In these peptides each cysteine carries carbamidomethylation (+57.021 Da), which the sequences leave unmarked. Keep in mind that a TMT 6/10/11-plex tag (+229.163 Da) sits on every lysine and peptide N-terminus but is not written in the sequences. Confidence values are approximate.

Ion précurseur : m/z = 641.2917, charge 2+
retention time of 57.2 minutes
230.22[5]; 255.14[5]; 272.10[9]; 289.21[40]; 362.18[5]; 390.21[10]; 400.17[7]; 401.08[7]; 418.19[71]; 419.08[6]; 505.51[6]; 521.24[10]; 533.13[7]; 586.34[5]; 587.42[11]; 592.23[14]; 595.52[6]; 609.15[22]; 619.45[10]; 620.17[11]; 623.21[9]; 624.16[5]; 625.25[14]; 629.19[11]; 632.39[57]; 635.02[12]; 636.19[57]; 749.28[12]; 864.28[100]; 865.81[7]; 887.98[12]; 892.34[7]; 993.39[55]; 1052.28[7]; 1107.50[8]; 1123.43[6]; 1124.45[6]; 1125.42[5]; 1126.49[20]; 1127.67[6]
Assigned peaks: y_2-NH3 at 272.10; y_2 at 289.21; a_1 at 362.18; b_1 at 390.21; y_3-H2O at 400.17; y_3 at 418.19; y_3 isotope at 419.08; b_2 at 521.24; y_4 at 533.13; y_5-NH3 at 629.19; precursor-H2O^2+ at 632.39; b_3 at 636.19; b_4 at 749.28; b_5 at 864.28; y_7 at 892.34; b_6 at 993.39; b_7 at 1107.50
Assignment: CMDLDENR
Conf.: 99%
Modified residues: only the fixed ones; Calculated monoisotopic mass: 1280.5692 Da; Error: -0.3 ppm; Explained intensity: 70%; Cleavages seen: 7 of 7; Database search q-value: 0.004; Protein's organism: Paratrimastix pyriformis; Measured neutral mass: 1280.569 Da; Peptide ends: one end was not made by the enzyme; Residues whose order the peaks leave open: none

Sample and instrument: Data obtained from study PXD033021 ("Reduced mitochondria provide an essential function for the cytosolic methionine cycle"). Biological source: Paratrimastix pyriformis. Sample details: material: cells; tmt channels: differential centrifugation subcellular fractions (LOPIT). The proteins had been digested by trypsin. Fragment spectra were generated by CID and measured on Orbitrap Fusion. The fragment scans are low resolution (about ±0.5 m/z).